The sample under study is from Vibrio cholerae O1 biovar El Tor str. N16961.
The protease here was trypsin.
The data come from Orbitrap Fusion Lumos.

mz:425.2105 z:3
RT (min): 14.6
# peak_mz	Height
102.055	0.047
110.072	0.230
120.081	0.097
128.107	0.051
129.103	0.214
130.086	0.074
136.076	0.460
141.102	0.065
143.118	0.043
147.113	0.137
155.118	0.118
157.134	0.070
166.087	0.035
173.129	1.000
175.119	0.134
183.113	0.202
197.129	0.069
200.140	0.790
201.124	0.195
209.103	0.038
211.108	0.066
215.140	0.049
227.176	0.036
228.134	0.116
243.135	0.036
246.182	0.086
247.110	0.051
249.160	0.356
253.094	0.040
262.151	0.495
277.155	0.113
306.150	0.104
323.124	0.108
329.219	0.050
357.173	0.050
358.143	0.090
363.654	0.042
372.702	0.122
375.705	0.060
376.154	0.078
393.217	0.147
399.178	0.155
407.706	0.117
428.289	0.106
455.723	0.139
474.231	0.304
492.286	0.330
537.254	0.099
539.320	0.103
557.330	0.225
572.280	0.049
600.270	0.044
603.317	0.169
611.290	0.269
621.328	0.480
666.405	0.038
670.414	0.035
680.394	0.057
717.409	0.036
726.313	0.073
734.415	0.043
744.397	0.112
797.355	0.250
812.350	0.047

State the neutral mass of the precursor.
Multiplying (m/z − 1.00728) by 3 gives a neutral mass of 1272.610 Da.

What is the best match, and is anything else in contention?
SIYLADHPDSR (99%)

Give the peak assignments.
- 110.072: H immonium
- 136.076: Y immonium
- 173.129: a2+
- 175.119: y1+
- 183.113: b2-H2O+
- 201.124: b2+
- 249.160: int IY-CO
- 253.094: int DH
- 262.151: y2+
- 277.155: int IY
- 306.150: y5++
- 399.178: y7++
- 455.723: y8++
- 474.231: y4+
- 537.254: y9++
- 611.290: y5+
- 726.313: y6+
- 797.355: y7+
Another precursor seems to contribute: NLEVM[Oxidation]VK/2 at m/z 424.73, with y1+ 147.113, b2+ 228.134, y2+ 246.182, y3+ 393.217, y4+ 492.286, y5+ 621.328, y6+ 734.415